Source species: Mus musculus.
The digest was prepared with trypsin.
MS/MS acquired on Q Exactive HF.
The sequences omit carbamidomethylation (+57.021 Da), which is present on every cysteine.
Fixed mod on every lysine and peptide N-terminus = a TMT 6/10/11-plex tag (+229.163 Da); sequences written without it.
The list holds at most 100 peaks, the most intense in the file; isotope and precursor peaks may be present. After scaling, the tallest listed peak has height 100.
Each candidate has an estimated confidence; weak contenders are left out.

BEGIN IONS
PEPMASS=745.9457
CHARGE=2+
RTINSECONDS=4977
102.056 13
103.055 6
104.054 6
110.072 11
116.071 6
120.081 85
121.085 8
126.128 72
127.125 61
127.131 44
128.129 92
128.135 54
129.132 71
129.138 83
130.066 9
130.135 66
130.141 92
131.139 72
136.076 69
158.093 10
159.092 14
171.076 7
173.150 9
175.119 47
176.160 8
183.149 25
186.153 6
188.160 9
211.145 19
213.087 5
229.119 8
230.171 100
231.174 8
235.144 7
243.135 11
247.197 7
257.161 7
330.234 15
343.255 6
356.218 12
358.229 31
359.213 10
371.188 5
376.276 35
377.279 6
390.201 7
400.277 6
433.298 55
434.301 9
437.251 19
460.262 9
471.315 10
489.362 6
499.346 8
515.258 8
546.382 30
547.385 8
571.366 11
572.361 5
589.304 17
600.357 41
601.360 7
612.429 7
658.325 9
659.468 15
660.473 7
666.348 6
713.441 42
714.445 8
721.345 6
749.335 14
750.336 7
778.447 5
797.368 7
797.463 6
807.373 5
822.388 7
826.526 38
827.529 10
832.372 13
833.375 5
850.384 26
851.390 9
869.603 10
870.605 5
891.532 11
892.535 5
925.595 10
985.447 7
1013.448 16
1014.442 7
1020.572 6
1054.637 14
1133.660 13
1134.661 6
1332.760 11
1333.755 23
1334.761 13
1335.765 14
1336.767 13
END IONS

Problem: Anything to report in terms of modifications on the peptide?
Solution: No modification to report.

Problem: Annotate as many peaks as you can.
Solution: 175.119: y1 +R, 437.251: y3 +YV, 778.447: y6 +LVE, 891.532: y7 +L, 1020.572: y8 +E, 1133.660: y9 +L, 358.229: b1 +Q, 471.315: b2 +L, 600.357: b3 +E, 713.441: b4 +L, 826.526: b5 +L, 925.595: b6 +V, 1054.637: b7 +E, 158.093: y1-NH3, 257.161: y2-NH3, 330.234: a1, 572.361: a3, 356.218: internal LEL, 102.056: imm E, 136.076: imm Y, 230.171: intact tag, 126.128: tag reporter, 127.125: tag reporter, 127.131: tag reporter, 128.129: tag reporter, 128.135: tag reporter, 129.132: tag reporter, 129.138: tag reporter, 130.135: tag reporter, 130.141: tag reporter, 131.139: tag reporter, 231.174: intact tag iso1, 601.360: b3 iso1, 714.445: b4 iso1, 827.529: b5 iso1, 892.535: y7 iso1, 1134.661: y9 iso1

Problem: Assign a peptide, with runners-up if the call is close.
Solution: QLELLVEYVR (confidence 0.99)

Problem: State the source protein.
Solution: Ubiquinol-cytochrome c reductase complex assembly factor 1 (Uqcc1, Q9CWU6), residues 240 to 249.

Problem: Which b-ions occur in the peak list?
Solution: b1, b2, b3, b4, b5, b6 and b7.